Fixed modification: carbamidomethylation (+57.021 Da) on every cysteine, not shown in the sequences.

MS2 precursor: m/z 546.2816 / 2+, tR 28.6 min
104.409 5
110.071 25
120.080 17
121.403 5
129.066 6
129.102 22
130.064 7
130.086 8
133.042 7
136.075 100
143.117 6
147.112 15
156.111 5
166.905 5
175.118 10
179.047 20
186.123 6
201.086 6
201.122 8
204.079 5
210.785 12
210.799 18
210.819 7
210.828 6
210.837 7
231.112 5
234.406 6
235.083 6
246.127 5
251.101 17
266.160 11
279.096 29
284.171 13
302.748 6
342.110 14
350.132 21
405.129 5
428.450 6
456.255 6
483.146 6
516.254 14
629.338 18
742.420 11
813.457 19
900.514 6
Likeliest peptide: YDALITMHK - 0.99
PTMs: none
Elemental formula: C49H78N12O14S
Monoisotopic mass: 1090.5481 Da
Precursor mass error: +0.5 ppm
Precursor neutral mass: 1090.549 Da
Peak labels: 136.08 immonium Y | 279.10 b2 | 110.07 immonium H | 129.10 y1-H2O | 350.13 b3 | 813.46 y7 | 629.34 y5 | 251.10 a2 | 147.11 y1 | 516.25 y4 | 284.17 y2 | 742.42 y6 | 266.16 y2-H2O | 130.09 y1-NH3

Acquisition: The specimen is from Actinia fragacea. Proteome survey of the sea anemone Actinia fragacea, comparing the venomous nematocyst extract with four tissues (acrorhagi, tentacles, mesenteric filaments, column) and mucus secretion. Nematocysts were isolated from pooled tentacles of specimen batches, and tissues and mucus were dissected from three specimens, to catalogue toxins, antimicrobial peptides and other bioactive proteins. Experimental condition: extract: SDT buffer protein extract, trypsin digest. The protease used was trypsin. Instrument | Q Exactive HF.